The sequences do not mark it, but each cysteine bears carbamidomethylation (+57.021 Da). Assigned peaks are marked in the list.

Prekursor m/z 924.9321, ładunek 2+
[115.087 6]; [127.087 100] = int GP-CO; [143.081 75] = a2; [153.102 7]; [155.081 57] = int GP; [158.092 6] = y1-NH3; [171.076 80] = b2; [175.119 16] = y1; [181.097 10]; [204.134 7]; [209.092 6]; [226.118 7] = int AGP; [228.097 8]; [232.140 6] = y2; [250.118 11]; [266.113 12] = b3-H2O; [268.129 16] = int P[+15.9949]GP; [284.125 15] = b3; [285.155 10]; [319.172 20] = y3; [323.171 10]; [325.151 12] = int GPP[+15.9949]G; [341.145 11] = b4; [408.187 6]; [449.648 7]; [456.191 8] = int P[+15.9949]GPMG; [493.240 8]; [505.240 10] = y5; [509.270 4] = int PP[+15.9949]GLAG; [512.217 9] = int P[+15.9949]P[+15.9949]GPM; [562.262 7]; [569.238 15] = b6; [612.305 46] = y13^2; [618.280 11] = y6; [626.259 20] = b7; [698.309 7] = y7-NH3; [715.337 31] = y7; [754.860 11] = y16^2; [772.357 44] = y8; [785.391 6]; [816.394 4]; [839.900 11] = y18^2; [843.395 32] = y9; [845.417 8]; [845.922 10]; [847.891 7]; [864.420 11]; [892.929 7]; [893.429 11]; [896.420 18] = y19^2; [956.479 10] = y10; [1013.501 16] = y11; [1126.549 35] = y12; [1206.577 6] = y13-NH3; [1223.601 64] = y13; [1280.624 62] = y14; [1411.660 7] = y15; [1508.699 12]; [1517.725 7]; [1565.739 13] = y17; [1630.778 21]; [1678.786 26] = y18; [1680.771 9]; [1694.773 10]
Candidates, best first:
- GP[+15.9949]P[+15.9949]GPMGPP[+15.9949]GLAGPP[+15.9949]GESGR (likely, 75%)
- other (unlikely, 25%)
Neutral mass: 1847.850 Da

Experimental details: The sample derives from Homo sapiens. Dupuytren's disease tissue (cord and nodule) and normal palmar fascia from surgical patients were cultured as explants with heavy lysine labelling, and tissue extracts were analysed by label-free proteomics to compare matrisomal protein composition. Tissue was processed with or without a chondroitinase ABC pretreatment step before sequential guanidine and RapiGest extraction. Experimental condition: material: normal palmar fascia explant tissue; clinical group: normal (carpal tunnel surgery control). For digestion, trypsin was used. These spectra were measured on Q Exactive.